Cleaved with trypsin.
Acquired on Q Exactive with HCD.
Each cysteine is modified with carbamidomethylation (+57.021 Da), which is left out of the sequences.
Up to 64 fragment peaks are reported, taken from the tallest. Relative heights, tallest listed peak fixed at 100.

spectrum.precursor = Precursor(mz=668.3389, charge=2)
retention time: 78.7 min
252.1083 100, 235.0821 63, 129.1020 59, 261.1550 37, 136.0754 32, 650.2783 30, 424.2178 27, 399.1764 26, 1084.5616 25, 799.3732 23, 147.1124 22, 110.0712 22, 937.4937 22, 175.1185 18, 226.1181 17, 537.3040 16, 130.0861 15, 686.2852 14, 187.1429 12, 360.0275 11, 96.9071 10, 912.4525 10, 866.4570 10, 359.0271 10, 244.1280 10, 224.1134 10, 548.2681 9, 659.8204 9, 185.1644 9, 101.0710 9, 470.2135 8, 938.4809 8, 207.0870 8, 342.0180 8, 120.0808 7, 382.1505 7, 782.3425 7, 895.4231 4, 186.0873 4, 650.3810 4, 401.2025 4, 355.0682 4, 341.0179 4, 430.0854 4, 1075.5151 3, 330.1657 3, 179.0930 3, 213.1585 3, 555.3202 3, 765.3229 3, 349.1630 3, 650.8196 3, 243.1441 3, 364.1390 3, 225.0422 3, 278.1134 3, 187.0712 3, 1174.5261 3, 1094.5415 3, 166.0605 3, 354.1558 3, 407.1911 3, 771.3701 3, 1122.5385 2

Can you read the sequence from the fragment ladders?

The precursor at m/z 668.3389 with charge 2+ has a neutral mass of 1334.663 Da.

For the y series, read from the C-terminus and start from water plus a proton (19.018):
y1 147.1124: +128.0946 = K
y2 261.1550: +114.0426 = N
y3 424.2178: +163.0628 = Y
y4 537.3040: +113.0862 = L/I
y5 650.3810: +113.0770 = L/I
y7 866.4570: +216.0760 = a mass that would fit D + T, or E + S
y8 937.4937: +71.0367 = A
y9 1084.5616: +147.0679 = F
Gap from the last y ion to MH+: 251.11 = a mass that would fit H + N

b series from the N-terminal end, starting value H+ (1.007):
b2 252.1083: +251.1010 = a mass that would fit H + N
b3 399.1764: +147.0681 = F
b4 470.2135: +71.0371 = A
b6 686.2852: +216.0717 = a mass that would fit D + T, or E + S
b7 799.3732: +113.0880 = L/I
b8 912.4525: +113.0793 = L/I
b9 1075.5151: +163.0626 = Y
Subtracting water and the last b ion from MH+: 242.14 = a mass that would fit E + L/I, or K + N

Partial sequence: [251.1010 Da]FA[216.0717 Da]LLYNK. I and L are not distinguished.

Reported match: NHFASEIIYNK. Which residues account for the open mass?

251.1010: NH, 251.102 by calculation
216.0717: SE, 216.075 by calculation
Peptide mass: 1334.662 Da (calculated).

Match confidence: 0.99
Fragment ions:
252.1083 b2
235.0821 b2-NH3
129.1020 y1-H2O
261.1550 y2
136.0754 Imm-Y
424.2178 y3
399.1764 b3
1084.5616 y9
799.3732 b7
147.1124 y1
110.0712 Imm-H
937.4937 y8
537.3040 y4
130.0861 y1-NH3
686.2852 b6
912.4525 b8
866.4570 y7
244.1280 y2-NH3
224.1134 a2
659.8204 prec-NH3++
470.2135 b4
120.0808 Imm-F
382.1505 b3-NH3
782.3425 b7-NH3
895.4231 b8-NH3
650.3810 y5
401.2025 internal-ASEI
1075.5151 b9
330.1657 internal-SEI
243.1441 y2-H2O
278.1134 internal-YN
407.1911 y3-NH3